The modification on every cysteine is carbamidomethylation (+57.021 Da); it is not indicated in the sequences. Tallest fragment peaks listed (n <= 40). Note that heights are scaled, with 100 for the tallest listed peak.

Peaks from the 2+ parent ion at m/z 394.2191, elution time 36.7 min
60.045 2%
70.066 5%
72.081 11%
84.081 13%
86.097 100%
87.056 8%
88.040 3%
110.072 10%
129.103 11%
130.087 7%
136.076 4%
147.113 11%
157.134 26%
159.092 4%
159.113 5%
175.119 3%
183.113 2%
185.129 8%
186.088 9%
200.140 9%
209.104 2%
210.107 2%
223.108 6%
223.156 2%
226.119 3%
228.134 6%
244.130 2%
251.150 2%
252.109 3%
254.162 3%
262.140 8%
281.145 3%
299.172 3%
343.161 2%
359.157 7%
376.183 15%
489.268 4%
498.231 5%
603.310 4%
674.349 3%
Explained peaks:
ion	m/z
y1	147.113
y2	262.140
y3	376.183
y4	489.268
y5	603.310
y6	674.349
b2	185.129
b3	299.172
y1-H2O	129.103
y1-NH3	130.087
y2-H2O	244.130
y3-NH3	359.157
a2	157.134
int AN	186.088
int NI-CO	200.140
int NI	228.134
int IND	343.161
imm(K-NH3)	84.081
imm(L/I)	86.097
imm(N)	87.056
imm(D)	88.040
Putative peptide: LANINDK
Certainty: 99%
PTMs: none; Theoretical neutral mass: 786.4236 Da; Backbone bonds with an ion: 6 of 6; Order not shown by the fragments: none

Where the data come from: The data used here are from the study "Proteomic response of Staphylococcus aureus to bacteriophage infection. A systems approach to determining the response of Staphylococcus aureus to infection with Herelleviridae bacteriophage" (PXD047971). The sample is from Staphylococcus aureus. Sample conditions: strain: SA191REV (sequence type 239); material: cells; medium: LB. For digestion, trypsin was used. Data acquired on Q Exactive HF.